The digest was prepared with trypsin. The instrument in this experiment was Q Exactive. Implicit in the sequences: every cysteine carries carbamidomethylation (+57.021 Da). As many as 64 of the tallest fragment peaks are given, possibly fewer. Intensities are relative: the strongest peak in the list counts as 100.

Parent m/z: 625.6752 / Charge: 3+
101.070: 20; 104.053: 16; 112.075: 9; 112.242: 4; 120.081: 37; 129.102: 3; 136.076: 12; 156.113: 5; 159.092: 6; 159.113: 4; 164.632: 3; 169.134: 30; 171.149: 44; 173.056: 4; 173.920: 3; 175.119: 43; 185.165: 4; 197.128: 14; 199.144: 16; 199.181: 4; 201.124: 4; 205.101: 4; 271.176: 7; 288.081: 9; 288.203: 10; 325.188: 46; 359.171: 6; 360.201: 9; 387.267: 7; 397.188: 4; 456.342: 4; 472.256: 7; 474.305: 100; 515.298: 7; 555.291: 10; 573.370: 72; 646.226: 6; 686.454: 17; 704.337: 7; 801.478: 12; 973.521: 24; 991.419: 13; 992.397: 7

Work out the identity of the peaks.
y1 175.119; y2 288.203; y3 387.267; y4 474.305; y5 573.370; y6 686.454; y7 801.478; y9 973.521; b2 199.144; y2-NH3 271.176; a2 171.149; internal-VP-CO 169.134; internal-GD 173.056; internal-VP 197.128; internal-GDD 288.081; internal-PVQ 325.188; internal-PVQF 472.256; internal-PVQFTM 704.337; Imm-Q 101.070; Imm-M 104.053; Imm-F 120.081

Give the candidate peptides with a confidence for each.
VVPVQFTMGDDLVSVIR
Confidence in the match: near certain

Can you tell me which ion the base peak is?
The ion observed at m/z 474.305 is y4. It represents the last 4 residues (SVIR), charge 1+.